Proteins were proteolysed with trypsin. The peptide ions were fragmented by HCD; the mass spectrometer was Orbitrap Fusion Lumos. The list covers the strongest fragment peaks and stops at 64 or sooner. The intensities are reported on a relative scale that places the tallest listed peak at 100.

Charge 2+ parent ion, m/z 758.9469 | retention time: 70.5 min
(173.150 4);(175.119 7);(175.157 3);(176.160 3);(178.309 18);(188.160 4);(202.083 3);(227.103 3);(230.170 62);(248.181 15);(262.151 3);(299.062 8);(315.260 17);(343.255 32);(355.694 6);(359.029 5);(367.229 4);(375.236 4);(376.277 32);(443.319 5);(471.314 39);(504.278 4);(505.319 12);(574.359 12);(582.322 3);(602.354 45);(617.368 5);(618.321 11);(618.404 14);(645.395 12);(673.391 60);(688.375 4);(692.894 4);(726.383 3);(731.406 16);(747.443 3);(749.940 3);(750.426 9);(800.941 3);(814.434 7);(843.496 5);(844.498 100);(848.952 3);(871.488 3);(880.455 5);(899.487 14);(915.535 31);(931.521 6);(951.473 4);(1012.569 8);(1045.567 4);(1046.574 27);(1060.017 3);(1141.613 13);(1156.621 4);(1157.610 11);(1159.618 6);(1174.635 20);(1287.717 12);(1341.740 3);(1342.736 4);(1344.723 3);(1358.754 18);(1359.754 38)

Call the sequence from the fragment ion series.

In neutral form, the 2+ precursor at m/z 758.9469 has a mass of 1515.879 Da.

The y series is read from the C-terminus and starts from water plus a proton (19.018):
y1 376.277: +357.259 = K(+229.16)
y2 505.319: +129.042 = E
y3 618.404: +113.085 = L/I
y4 747.443: +129.039 = E
y5 844.498: +97.055 = P
y6 915.535: +71.037 = A
y7 1046.574: +131.039 = M
y8 1174.635: +128.061 = Q
Going from the last y ion to the whole peptide (MH+): 342.25 = L/I with the terminal +229.16

Reading the b ions from the N-terminus, with a proton (1.007) as the start:
b1 343.255: +342.248 = L/I with the terminal +229.16
b2 471.314: +128.059 = Q
b3 602.354: +131.040 = M
b4 673.391: +71.037 = A
b6 899.487: +226.096 = maybe E + P; order not shown
b7 1012.569: +113.082 = L/I
b8 1141.613: +129.044 = E
Gap from the last b ion to MH+ - H2O: 357.26 = K(+229.16)

Record: peptide [TMT6plex]-LQMAPELEK[TMT6plex], matched; mass 1515.874 Da, calculated. Note that the steps do not separate L from I.

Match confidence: secure, 99%
Explained peaks: 227.10 [internal PE], 230.17 [cleaved tag], 315.26 [a1], 343.26 [b1], 376.28 [y1], 443.32 [a2], 471.31 [b2], 505.32 [y2], 574.36 [a3], 602.35 [b3], 618.40 [y3], 645.40 [a4], 673.39 [b4], 747.44 [y4], 749.94 [prec-H2O++], 750.43 [prec-NH3++], 844.50 [y5], 871.49 [a6], 899.49 [b6], 915.54 [y6], 1012.57 [b7], 1046.57 [y7], 1141.61 [b8], 1156.62 [y8-H2O], 1157.61 [y8-NH3], 1174.64 [y8]